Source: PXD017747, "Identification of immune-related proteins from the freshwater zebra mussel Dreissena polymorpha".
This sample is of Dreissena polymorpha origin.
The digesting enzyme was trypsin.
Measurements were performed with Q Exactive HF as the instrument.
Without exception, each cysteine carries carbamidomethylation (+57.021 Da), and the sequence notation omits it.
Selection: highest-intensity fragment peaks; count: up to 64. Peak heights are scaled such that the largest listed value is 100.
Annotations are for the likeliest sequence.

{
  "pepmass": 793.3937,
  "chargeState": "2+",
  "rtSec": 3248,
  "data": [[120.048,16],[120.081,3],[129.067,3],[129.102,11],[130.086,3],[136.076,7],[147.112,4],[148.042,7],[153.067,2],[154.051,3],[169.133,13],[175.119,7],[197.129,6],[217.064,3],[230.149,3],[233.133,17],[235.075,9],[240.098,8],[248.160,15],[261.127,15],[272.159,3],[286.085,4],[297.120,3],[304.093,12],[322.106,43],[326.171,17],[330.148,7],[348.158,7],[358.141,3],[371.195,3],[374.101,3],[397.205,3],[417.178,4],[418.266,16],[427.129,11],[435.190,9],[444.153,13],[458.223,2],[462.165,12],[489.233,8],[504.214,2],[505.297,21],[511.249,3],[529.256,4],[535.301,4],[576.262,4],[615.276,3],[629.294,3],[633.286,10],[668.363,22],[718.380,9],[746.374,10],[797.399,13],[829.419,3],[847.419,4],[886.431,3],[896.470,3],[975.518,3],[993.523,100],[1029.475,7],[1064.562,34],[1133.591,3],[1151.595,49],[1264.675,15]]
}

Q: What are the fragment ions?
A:
y1 +K: 147.112
y2 +T: 248.160
y4 +GI: 418.266
y5 +S: 505.297
y6 +Y: 668.363
y7 +E: 797.399
y8 +V: 896.470
y9 +P: 993.523
y10 +A: 1064.562
y11 +S: 1151.595
y12 +L: 1264.675
b3 +SSM[Oxidation]: 322.106
b4 +L: 435.190
y1-H2O: 129.102
y1-NH3: 130.086
y2-H2O: 230.149
y9-H2O: 975.518
y11-H2O: 1133.591
b3-H2O: 304.093
b4-H2O: 417.178
b5-CH4SO: 458.223
b5-H2O: 504.214
internal PV-CO: 169.133
internal PV: 197.129
internal SM[Oxidation]-H2O: 217.064
internal M[Oxidation]L-CO: 233.133
internal SM[Oxidation]: 235.075
internal M[Oxidation]L: 261.127
internal LSA: 272.159
internal PVE: 326.171
internal SM[Oxidation]L-H2O: 330.148
internal SM[Oxidation]L: 348.158
internal APVE: 397.205
internal PVEY: 489.233
internal PVEYS: 576.262
internal PVEYSG: 633.286
immonium Y: 136.076

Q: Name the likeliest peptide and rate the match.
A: SSM[Oxidation]LSAPVEYSGITK
How sure: confident, 99%
Other candidates: -